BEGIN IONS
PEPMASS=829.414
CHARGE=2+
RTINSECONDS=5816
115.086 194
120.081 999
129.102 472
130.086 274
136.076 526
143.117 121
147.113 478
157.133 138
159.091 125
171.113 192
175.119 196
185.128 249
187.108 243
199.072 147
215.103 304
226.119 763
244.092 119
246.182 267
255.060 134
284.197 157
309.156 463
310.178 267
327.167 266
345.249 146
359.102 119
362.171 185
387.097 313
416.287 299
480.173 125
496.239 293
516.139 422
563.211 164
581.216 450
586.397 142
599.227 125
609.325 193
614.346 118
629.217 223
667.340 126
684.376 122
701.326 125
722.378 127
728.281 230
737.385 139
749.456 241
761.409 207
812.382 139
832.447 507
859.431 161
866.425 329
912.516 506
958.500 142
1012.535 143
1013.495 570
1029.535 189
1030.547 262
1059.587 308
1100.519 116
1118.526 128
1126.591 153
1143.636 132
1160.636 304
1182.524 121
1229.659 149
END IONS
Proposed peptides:
#1 (fo)-EDPQTFYYAVAVVK: 0.85
Backbone bonds with an ion: 9 of 13 | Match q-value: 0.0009 | Organism: Homo sapiens | Neutral mass: 1656.813 Da | Stretches of unproven order: E1-Q4, A9-V10
Ion assignments: 120.081 is immonium F, 136.076 is immonium Y, 912.516 is y8, 147.113 is y1, 129.102 is y1-H2O, 309.156 is PQT-H2O internal, 581.216 is b5-H2O, 1059.587 is y9, 1160.636 is y10, 416.287 is y4, 130.086 is y1-NH3, 246.182 is y2, 327.167 is PQT internal, 749.456 is y7, 728.281 is b6-H2O, 345.249 is y3, 586.397 is y6, 255.060 is b2-H2O, 599.227 is b5, 480.173 is b4-H2O, 684.376 is y12-H2O++

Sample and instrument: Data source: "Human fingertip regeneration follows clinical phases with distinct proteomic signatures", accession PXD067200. This sample is of Homo sapiens origin. Sample conditions: material: wound fluid; clinical group: fingertip amputation wound; treatment: silicone finger cap. Protease: trypsin. Measurements were performed with Q Exactive HF as the instrument.